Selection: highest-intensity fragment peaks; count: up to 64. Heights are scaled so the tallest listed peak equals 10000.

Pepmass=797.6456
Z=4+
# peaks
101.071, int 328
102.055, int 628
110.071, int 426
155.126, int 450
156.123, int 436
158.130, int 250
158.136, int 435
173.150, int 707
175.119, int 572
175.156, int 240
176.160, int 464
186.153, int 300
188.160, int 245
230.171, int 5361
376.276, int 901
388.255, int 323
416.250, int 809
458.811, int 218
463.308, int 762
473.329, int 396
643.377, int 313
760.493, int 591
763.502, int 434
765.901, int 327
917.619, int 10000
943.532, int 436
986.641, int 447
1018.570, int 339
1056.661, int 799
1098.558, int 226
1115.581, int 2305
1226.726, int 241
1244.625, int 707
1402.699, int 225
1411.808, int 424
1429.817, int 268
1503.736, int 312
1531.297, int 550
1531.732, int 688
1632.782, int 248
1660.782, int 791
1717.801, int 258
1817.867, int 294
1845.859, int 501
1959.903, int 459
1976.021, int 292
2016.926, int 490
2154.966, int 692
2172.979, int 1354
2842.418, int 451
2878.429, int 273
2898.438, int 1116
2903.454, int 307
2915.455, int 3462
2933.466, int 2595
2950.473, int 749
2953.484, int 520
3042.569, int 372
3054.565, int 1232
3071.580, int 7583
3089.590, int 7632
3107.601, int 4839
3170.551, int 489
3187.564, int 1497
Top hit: (+229.16)-WLNSGRGDEASEEGQNGSS(+79.97)PK(+229.16)SK(+229.16), 95%
Modifications: a TMT 6/10/11-plex tag on the N-terminus, phosphorylation on S19, a TMT 6/10/11-plex tag on K21 and a TMT 6/10/11-plex tag on K23; Calculated mass: 3186.5551 Da; Precursor mass error: -0.6 ppm; Share of listed intensity explained: 43%; Bond coverage: 15 of 22; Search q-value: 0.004; Neutral mass: 3186.553 Da
Assigned peaks: 376.276 = y1 +K(+229.16), 463.308 = y2 +S, 917.619 = y4 +PK(+229.16), 416.250 = b1 +(+229.16)-W, 643.377 = b3 +LN, 943.532 = b6 +SGR, 1115.581 = b8 +GD, 1244.625 = b9 +E, 1402.699 = b11 +AS, 1531.732 = b12 +E, 1660.782 = b13 +E, 1717.801 = b14 +G, 1845.859 = b15 +Q, 1959.903 = b16 +N, 2016.926 = b17 +G, 986.641 = y5-H3PO4, 1429.817 = y10-H3PO4, 1098.558 = b8-NH3, 2172.979 = b19-H3PO4, 388.255 = a1, 1503.736 = a12, 1632.782 = a13, 1817.867 = a15, 3187.564 = prec, 101.071 = immonium Q, 102.055 = immonium E, 230.171 = cleaved tag

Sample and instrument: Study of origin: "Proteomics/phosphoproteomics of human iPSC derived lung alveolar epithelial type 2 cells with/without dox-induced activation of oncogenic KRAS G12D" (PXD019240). This sample is of Homo sapiens origin. Sample details: strain: iPSC line with NKX2-1 GFP and SFTPC tdTomato reporters; material: iPSC-derived alveolar epithelial type 2 cells; genotype: doxycycline-inducible KRAS G12D in AAVS1; extract: phosphopeptide enrichment; tmt mix: doxycycline vs vehicle. Protease for the digest: trypsin. The instrument was Q Exactive HF-X. The peak lists were processed by MaxQuant, which moves fragments of known charge to their 1+ m/z.